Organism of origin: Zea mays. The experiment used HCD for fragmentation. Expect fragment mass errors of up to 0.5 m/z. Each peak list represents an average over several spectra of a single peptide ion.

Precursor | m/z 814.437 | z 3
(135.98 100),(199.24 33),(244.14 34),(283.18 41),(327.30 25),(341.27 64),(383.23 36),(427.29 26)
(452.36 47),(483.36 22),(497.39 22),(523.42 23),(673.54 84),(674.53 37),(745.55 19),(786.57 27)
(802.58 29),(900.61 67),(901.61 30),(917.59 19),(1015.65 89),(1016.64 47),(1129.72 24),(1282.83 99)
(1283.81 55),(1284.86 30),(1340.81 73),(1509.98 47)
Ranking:
1) GGWYQGGLIVAGPGIDNILYIHK (probable)
Modified residues: none
Elemental formula: C115H173N29O30
Share of listed intensity explained: 61%
Bond coverage: 7 of 22
Peak annotations: 199.24: y3^2 | 673.54: y5 | 786.57: y6 | 900.61: y7 | 1015.65: y8 | 1282.83: y11 | 1509.98: y14 | 283.18: b3-18 | 135.98: imm. Y | 674.53: y5 isotope | 901.61: y7 isotope | 1016.64: y8 isotope | 1283.81: y11 isotope